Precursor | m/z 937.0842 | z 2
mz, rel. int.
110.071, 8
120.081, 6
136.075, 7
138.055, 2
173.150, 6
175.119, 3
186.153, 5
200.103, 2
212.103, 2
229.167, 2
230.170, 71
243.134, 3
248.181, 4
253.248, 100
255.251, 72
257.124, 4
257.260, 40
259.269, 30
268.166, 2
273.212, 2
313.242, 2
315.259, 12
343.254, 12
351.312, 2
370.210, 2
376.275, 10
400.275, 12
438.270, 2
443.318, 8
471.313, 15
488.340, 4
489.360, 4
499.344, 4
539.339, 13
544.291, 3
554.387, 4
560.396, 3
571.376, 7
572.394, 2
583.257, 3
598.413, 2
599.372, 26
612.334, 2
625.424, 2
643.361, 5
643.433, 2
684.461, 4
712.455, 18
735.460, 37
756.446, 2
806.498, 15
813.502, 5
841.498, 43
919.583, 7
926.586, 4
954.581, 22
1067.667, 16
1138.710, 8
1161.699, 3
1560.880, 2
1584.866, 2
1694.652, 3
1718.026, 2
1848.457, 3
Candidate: [+229.1629]-LGAQLEILAPVK[+229.1629]Y - 0.99
Modified residues: a TMT 6/10/11-plex tag on the N-terminus and a TMT 6/10/11-plex tag on K12; Elemental formula: C83[13C]8H151N17[15N]2O22; Error: +2.6 ppm; Bonds covered: 10 of 12; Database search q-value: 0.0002; Protein match: 60S ribosomal protein L13a-4 (KIW84_021002, A0A9D4Y6M9); Protein's organism: Pisum sativum; Observed mass: 1872.154 Da; Residues whose order the peaks leave open: P10-V11, K12-Y13
Fragment matches:
539.34,y2 +K[+229.1629]Y
735.46,y4 +PV
806.50,y5 +A
919.58,y6 +L
1161.70,y8 +EI
343.25,b1 +[+229.1629]-L
400.28,b2 +G
471.31,b3 +A
599.37,b4 +Q
712.46,b5 +L
841.50,b6 +E
954.58,b7 +I
1067.67,b8 +L
1138.71,b9 +A
315.26,a1
443.32,a3
571.38,a4
684.46,a5
813.50,a6
926.59,a7
257.12,int(GAQ)
268.17,int(APV)
370.21,int(GAQL)
554.39,int(PVK[+229.1629])
625.42,int(APVK[+229.1629])
136.08,immonium Y
230.17,tag ion

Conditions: In terms of species, the sample is from Lathyrus oleraceus subsp. oleraceus. Enzyme used for proteolysis: trypsin. Instrument: Q Exactive.